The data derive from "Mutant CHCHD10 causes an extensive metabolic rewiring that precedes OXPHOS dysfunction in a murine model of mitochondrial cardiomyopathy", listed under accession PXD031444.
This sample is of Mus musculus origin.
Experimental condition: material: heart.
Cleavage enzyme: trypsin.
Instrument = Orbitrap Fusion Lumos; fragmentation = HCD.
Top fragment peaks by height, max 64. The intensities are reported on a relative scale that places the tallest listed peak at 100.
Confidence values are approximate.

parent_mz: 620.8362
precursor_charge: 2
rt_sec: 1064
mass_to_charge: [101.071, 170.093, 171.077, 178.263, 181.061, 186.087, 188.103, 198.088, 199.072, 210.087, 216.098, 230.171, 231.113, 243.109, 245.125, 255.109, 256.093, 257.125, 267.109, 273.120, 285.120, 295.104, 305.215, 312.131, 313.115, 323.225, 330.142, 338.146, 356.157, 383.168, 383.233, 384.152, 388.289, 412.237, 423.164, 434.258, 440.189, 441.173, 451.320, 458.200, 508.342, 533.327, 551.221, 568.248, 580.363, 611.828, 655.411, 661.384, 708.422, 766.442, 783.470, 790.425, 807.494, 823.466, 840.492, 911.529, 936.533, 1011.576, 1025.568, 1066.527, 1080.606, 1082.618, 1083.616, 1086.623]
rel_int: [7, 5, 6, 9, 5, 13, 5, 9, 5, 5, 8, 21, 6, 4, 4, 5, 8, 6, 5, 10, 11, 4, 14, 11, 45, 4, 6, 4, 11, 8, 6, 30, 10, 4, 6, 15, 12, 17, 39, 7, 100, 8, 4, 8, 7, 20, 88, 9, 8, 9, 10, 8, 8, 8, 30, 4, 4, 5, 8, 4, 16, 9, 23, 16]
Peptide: QSGGAGQFGK[TMTpro] (prob. 99%)
Mods: a TMTpro tag on K10
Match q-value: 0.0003
From protein: Elongation factor G, mitochondrial (Gfm1, Q8K0D5)
Precursor neutral mass: 1239.658 Da
Stretches of unproven order: Q1-S2
Fragment ions: 101.07 [a1] | 186.09 [int. GQ] | 188.10 [a2] | 198.09 [b2-H2O] | 199.07 [b2-NH3] | 216.10 [b2] | 243.11 [int. GGAG] | 245.13 [a3] | 255.11 [b3-H2O] | 256.09 [b3-NH3] | 257.13 [int. AGQ] | 273.12 [b3] | 305.22 [intact tag] | 312.13 [b4-H2O] | 313.12 [b4-NH3] | 330.14 [b4] | 383.17 [b5-H2O] | 384.15 [b5-NH3] | 412.24 [y5-NH3++] | 440.19 [b6-H2O] | 441.17 [b6-NH3] | 451.32 [y1] | 458.20 [b6] | 508.34 [y2] | 568.25 [b7-H2O] | 611.83 [parent-H2O++] | 655.41 [y3] | 766.44 [y4-NH3] | 783.47 [y4] | 823.47 [y5-NH3] | 840.49 [y5] | 911.53 [y6] | 1025.57 [y8]